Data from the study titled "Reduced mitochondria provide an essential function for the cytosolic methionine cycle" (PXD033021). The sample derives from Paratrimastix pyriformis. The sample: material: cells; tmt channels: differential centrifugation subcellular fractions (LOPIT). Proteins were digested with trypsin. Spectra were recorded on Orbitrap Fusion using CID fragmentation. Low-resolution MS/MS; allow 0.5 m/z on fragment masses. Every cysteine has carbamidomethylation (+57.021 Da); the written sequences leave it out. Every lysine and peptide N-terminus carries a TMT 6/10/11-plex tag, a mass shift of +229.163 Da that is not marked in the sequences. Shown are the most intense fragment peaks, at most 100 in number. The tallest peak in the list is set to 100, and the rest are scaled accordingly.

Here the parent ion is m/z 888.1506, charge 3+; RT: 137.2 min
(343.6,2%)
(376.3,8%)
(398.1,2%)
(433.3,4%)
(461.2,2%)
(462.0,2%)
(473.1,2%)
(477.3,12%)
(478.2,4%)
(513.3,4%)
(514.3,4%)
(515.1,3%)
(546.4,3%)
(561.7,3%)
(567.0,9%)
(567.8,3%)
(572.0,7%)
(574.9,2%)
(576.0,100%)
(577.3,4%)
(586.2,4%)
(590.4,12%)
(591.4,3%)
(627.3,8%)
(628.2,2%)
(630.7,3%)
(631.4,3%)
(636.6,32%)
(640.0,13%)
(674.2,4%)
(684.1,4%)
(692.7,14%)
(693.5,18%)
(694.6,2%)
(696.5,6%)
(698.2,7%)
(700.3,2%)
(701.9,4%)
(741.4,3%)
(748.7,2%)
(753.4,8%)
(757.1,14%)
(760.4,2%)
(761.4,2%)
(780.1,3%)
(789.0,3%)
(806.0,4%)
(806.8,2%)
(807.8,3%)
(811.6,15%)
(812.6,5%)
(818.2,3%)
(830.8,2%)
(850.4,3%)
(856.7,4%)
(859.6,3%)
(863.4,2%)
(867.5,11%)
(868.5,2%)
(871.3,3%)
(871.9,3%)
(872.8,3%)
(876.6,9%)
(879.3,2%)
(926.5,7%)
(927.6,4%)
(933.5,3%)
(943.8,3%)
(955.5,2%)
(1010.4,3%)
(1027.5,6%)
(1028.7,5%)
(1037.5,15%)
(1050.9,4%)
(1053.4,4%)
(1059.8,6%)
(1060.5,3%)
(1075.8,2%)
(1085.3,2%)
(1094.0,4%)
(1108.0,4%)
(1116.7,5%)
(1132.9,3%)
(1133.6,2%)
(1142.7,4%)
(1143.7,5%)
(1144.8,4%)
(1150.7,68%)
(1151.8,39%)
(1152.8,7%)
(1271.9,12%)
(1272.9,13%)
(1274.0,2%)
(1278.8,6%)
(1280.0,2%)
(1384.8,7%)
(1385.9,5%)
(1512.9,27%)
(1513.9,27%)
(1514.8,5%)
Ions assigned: 376.3 is y1 | 477.3 is y2 | 590.4 is y3 | 753.4 is y4 | 867.5 is y5 | 1150.7 is y8 | 576.0 is y8++ | 640.0 is y9++ | 696.5 is y10++ | 513.3 is b3 | 627.3 is b4 | 811.6 is b6 | 1027.5 is b8 | 1142.7 is b9 | 636.6 is b10++ | 1384.8 is b11 | 692.7 is b11++ | 1512.9 is b12 | 757.1 is b12++ | 1037.5 is b17++ | 850.4 is y5-NH3 | 1133.6 is y8-NH3 | 478.2 is y2 iso1 | 591.4 is y3 iso1 | 628.2 is b4 iso1 | 812.6 is b6 iso1 | 868.5 is y5 iso1 | 1151.8 is y8 iso1 | 1385.9 is b11 iso1 | 1513.9 is b12 iso1
Proposed peptide: LGINALDTDELQPGENYLTK (prob. 99%)
PTMs: only the fixed ones
Intensity explained: 62%
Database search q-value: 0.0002
Measured neutral mass: 2661.430 Da